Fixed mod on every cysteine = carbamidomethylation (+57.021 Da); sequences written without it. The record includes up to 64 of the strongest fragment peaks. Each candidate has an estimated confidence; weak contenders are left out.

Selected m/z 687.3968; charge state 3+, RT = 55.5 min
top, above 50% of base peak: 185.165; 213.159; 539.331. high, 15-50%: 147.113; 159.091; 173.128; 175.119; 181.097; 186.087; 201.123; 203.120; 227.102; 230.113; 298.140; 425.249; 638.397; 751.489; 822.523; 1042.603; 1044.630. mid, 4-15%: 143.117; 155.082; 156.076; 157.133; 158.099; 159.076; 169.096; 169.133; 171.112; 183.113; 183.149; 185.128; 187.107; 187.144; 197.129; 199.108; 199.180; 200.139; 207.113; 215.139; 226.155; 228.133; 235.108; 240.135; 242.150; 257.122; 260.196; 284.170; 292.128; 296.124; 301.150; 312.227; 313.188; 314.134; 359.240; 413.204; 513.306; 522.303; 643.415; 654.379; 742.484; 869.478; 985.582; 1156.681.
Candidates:
#1 KPESVLNTFSSKVLQAALK - high
Modifications: none
Elemental formula: C93H158N24O28
Precursor mass error: +0.4 ppm
Matched intensity: 11%
Bonds covered: 8 of 18
Neutral mass: 2059.169 Da
Peak labels: 147.113 y1; 169.096 b3-H2O^2; 226.155 b2; 260.196 y2; 513.306 y5-NH3; 643.415 y6; 654.379 b6; 742.484 y7; 869.478 b8; 1044.630 y10

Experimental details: Peptides were generated by digestion with trypsin. Fragmentation technique: HCD.